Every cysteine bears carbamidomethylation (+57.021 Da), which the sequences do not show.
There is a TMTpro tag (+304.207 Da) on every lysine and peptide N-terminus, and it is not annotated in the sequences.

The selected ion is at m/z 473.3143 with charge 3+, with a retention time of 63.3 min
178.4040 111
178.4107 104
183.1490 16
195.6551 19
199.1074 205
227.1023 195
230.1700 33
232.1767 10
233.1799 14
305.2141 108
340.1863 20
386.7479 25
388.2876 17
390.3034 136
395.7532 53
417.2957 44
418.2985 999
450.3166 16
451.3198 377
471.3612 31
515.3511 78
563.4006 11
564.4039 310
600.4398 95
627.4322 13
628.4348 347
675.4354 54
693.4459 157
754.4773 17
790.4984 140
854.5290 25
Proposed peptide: IPLPELK
Match probability: 0.85
Other possibilities: IPLPEIK (0.10)
These differ only by I and L, which have the same mass.
Mods: only the fixed ones | Formula: C55[13C]14H118N10[15N]4O16 | Theoretical neutral mass: 1416.9201 Da | Matched intensity: 88% | Neutral mass: 1416.921 Da | Order not fixed by the main ion series: none
Peak annotations under the best match:
199.1074 → int(PE-CO)
227.1023 → int(PE)
305.2141 → cleaved tag
340.1863 → int(LPE)
386.7479 → y4-H2O 2+
390.3034 → a1
395.7532 → y4 2+
418.2985 → b1
451.3198 → y1
515.3511 → b2
564.4039 → y2
600.4398 → a3
628.4348 → b3
675.4354 → y3-H2O
693.4459 → y3
790.4984 → y4
854.5290 → b5

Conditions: Sample species: Homo sapiens. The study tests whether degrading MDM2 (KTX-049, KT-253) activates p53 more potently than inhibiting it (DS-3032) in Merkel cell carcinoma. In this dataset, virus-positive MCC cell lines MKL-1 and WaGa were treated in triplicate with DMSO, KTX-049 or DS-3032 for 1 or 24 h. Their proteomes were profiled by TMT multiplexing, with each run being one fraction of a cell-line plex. The proteins underwent trypsin digestion. Setup: Orbitrap Fusion Lumos, HCD.